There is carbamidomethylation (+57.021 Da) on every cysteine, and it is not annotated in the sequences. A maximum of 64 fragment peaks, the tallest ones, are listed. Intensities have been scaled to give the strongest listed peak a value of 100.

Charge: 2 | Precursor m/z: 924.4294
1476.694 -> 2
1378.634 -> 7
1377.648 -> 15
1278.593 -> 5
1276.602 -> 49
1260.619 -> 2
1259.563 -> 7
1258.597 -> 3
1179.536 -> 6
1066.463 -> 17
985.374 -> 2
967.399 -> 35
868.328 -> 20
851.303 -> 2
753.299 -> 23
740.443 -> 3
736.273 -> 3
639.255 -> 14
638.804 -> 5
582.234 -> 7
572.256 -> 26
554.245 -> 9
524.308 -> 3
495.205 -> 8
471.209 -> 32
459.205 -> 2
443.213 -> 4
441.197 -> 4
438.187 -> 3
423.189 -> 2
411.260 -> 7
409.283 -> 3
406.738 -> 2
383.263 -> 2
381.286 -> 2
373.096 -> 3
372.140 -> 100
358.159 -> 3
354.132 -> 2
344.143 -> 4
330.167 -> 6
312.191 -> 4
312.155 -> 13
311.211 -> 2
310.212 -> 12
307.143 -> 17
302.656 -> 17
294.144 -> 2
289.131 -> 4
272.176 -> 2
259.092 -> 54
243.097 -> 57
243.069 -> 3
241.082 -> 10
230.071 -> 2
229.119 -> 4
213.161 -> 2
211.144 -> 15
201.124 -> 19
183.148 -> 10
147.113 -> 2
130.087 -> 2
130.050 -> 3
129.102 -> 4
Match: [Acetyl]-AEEVTPLVVDNGSGMCK
Estimated probability: 99%
Monoisotopic mass: 1846.8441 Da; Mass error: +0.1 ppm; Share of listed intensity explained: 90%; Backbone bonds with an ion: 14 of 16; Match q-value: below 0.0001; Precursor neutral mass: 1846.844 Da; Order taken from the database: A1-E2, P6-L7
Peaks accounted for:
147.113	y1 +K
307.143	y2 +C
438.187	y3 +M
495.205	y4 +G
582.234	y5 +S
639.255	y6 +G
753.299	y7 +N
868.328	y8 +D
967.399	y9 +V
1066.463	y10 +V
1276.602	y12 +PL
638.804	y12++
1377.648	y13 +T
243.097	b2 +[Acetyl]-AE
372.140	b3 +E
471.209	b4 +V
572.256	b5 +T
129.102	y1-H2O
130.087	y1-NH3
289.131	y2-H2O
736.273	y7-NH3
851.303	y8-NH3
1258.597	y12-H2O
1259.563	y12-NH3
354.132	b3-H2O
554.245	b5-H2O
344.143	a3
443.213	a4
183.148	internal PL-CO
201.124	internal VT
211.144	internal PL
213.161	internal LV
229.119	internal EV
241.082	internal EE-H2O
259.092	internal EE
310.212	internal PLV
312.155	internal EVT-H2O
312.191	internal TPL
330.167	internal EVT
358.159	internal EEV
409.283	internal PLVV
411.260	internal VTPL
459.205	internal EEVT
524.308	internal PLVVD

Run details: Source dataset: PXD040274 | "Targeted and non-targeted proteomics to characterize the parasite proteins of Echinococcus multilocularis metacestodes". The sample is from Echinococcus multilocularis. Conditions of this sample: material: metacestode vesicle tissue; method: nanoLC C18, Q Exactive, data-dependent label-free. Peptides were generated by digestion with trypsin. Fragmentation method: HCD.